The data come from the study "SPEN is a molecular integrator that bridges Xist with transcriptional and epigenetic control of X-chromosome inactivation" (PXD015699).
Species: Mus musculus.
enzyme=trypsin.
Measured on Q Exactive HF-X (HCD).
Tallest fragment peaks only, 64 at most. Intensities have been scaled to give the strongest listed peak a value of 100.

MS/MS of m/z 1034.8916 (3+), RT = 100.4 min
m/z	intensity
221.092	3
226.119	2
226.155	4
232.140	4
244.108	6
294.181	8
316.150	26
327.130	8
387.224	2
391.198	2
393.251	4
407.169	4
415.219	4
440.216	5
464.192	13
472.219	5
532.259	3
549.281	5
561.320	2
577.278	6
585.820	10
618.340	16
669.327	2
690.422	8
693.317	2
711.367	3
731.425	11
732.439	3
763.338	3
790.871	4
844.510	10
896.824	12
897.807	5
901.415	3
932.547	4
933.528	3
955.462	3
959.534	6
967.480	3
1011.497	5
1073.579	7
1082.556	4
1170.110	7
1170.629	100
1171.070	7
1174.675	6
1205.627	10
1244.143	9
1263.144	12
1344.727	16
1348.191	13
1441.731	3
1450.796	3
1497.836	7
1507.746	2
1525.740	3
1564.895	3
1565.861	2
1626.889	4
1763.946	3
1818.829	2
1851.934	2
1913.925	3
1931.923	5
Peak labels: 294.181 y2; 393.251 y3; 690.422 y6; 932.547 y8; 1174.675 y10; 1344.727 y22++; 1450.796 y24++; 316.150 b3; 415.219 b4; 387.224 a4
Best hit: SDLVPKENLENWLNYLNKELPTVVFK
Assignment confidence: 90%
Modified residues: none | Elemental formula: C144H224N34O42 | Calculated monoisotopic mass: 3101.6437 Da | Error: +3.0 ppm | Bonds covered: 8 of 25 | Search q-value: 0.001 | From protein: Guanine nucleotide-binding protein-like 3 (Gnl3, Q8CI11) | Residues: 178-203 | Organism: Mus musculus | Neutral mass: 3101.653 Da | Residues whose order the peaks leave open: S1-D2, P5-L16, N17-K18, E19-L20, P21-V23, F25-K26